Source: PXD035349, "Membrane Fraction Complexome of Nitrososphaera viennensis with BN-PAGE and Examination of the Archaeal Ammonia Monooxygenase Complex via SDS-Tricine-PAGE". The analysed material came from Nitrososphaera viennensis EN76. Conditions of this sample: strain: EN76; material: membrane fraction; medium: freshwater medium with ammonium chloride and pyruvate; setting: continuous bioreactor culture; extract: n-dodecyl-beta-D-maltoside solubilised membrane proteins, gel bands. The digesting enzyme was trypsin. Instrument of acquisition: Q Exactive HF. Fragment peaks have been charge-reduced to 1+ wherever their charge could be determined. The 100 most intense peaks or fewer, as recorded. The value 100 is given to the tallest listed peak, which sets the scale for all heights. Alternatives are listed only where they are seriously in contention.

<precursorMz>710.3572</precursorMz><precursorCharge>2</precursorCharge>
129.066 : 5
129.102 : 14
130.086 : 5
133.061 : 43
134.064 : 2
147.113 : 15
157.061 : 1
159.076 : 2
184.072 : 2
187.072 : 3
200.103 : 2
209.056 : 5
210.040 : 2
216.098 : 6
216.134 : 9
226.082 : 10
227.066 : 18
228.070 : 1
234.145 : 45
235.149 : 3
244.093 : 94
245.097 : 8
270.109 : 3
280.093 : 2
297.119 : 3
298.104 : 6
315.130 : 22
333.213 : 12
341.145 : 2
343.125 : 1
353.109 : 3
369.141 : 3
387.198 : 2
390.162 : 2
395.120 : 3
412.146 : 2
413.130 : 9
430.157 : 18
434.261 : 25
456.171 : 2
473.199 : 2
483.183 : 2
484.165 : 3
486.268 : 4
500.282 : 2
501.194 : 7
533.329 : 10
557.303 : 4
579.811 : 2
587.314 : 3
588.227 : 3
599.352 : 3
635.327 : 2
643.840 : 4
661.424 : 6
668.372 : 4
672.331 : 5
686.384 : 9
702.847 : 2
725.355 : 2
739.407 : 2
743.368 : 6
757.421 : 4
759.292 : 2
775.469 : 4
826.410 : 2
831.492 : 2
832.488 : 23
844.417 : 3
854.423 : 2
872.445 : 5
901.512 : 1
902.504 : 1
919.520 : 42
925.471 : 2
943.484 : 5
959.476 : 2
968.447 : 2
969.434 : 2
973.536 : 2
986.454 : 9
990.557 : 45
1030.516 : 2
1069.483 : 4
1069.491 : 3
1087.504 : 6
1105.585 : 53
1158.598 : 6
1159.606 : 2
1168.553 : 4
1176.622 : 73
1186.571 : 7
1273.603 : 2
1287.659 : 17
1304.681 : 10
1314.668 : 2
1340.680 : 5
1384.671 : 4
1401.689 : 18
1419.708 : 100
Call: DQADASGNKVTVSK
Confidence in the match: 99%
Modified residues: none
Molecular formula: C57H98N18O24
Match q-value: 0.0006
Protein match: Uncharacterized protein (NVIE_016740, A0A060HS03)
Residues: 944-957
Neutral mass: 1418.700 Da
Cleavage: one end was not made by the enzyme
What each peak is: [(147.113, "y1"), (234.145, "y2"), (333.213, "y3"), (434.261, "y4"), (533.329, "y5"), (661.424, "y6"), (775.469, "y7"), (832.488, "y8"), (919.520, "y9"), (990.557, "y10"), (1105.585, "y11"), (1176.622, "y12"), (1304.681, "y13"), (244.093, "b2"), (315.130, "b3"), (430.157, "b4"), (501.194, "b5"), (588.227, "b6"), (759.292, "b8"), (986.454, "b10"), (1087.504, "b11"), (1186.571, "b12"), (1273.603, "b13"), (129.102, "y1-18"), (130.086, "y1-17"), (216.134, "y2-18"), (901.512, "y9-18"), (973.536, "y10-17"), (579.811, "y12-18(2+)"), (1287.659, "y13-17"), (643.840, "y13-18(2+)"), (226.082, "b2-18"), (227.066, "b2-17"), (297.119, "b3-18"), (298.104, "b3-17"), (412.146, "b4-18"), (413.130, "b4-17"), (483.183, "b5-18"), (484.165, "b5-17"), (968.447, "b10-18"), (969.434, "b10-17"), (1069.491, "b11-18"), (1168.553, "b12-18"), (216.098, "a2"), (473.199, "a5"), (1419.708, "parent"), (159.076, "internal AS"), (187.072, "internal AD"), (200.103, "internal QA"), (387.198, "internal SGNK"), (228.070, "b2-17 isotope"), (235.149, "y2 isotope"), (245.097, "b2 isotope")]